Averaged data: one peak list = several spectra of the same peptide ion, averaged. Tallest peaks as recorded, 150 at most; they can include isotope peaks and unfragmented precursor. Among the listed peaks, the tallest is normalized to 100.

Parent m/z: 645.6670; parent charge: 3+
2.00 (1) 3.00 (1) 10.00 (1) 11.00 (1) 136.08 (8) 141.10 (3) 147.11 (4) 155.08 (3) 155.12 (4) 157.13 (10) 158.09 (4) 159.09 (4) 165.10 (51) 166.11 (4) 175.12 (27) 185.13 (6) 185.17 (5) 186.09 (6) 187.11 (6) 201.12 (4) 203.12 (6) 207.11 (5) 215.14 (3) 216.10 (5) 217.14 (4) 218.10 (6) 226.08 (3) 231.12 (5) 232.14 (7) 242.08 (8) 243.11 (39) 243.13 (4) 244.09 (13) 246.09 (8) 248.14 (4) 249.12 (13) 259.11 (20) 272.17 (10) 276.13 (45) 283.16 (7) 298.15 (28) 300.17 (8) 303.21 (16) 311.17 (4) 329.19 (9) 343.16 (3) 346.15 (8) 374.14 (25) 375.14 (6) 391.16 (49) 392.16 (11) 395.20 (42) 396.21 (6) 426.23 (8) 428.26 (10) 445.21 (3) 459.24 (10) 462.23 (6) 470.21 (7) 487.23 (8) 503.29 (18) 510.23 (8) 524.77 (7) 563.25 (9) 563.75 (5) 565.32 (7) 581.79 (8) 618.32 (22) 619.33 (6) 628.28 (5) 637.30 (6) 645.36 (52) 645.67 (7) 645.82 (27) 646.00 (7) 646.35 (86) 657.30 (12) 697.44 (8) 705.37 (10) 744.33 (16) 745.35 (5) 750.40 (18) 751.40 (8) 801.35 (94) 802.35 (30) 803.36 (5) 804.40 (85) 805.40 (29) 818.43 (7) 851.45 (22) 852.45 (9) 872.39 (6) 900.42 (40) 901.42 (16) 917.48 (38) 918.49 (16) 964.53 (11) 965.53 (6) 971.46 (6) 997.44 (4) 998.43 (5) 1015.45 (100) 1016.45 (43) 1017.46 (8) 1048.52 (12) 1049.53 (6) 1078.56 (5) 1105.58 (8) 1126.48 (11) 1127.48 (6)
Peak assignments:
mz,ion
175.12,y1
272.17,y2
428.26,y4
565.32,y5
283.16,y5^2
750.40,y8
851.45,y9
426.23,y9^2
964.53,y10
300.17,b4
872.39,b9
971.46,b10
158.09,y1-NH3
645.67,precursor^3
646.00,precursor^3 M+1
751.40,y8 M+1
852.45,y9 M+1
965.53,y10 M+1
Rank 1: GGKGPSIC(+57.02)DVLTGGAHGVPR [90%]
Mods: carbamidomethylation on C8
Explained intensity: 11%
From protein: 6-phospho-beta-glucosidase BglA (bglA, Q46829)
Protein positions: 30-49
Organism: Escherichia coli
Order not shown by the fragments: G1-G4, P5-D9, G13-A15, G17-V18

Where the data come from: Sample organism: Escherichia coli. Method used for fragmentation: HCD.